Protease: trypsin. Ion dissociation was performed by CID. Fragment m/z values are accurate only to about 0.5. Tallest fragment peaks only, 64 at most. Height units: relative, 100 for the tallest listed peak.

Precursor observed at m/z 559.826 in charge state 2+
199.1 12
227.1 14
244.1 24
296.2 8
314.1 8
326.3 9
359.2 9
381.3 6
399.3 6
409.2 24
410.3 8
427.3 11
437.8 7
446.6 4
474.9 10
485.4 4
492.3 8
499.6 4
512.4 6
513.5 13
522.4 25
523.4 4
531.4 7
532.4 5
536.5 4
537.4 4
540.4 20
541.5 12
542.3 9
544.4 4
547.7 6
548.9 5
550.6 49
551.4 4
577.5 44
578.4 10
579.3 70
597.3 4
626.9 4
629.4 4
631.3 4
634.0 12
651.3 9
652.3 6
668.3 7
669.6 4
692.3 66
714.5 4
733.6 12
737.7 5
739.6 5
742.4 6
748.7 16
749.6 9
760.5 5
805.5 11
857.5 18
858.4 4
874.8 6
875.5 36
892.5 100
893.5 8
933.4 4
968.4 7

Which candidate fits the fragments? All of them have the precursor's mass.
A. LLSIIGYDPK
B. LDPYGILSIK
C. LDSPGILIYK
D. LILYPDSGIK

Answer: A

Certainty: very strong
Fragment ions:
244.1  y2
359.2  y3
579.3  y5
692.3  y6
805.5  y7
892.5  y8
314.1  b3
427.3  b4
540.4  b5
597.3  b6
760.5  b7
875.5  b8
296.2  b3-H2O
409.2  b4-H2O
742.4  b7-H2O
857.5  b8-H2O
199.1  a2
399.3  a4
512.4  a5
227.1  b2 or y2-NH3
522.4  y4 or b5-H2O
550.6  precursor-H2O^2
858.4  b8-H2O M+1
893.5  y8 M+1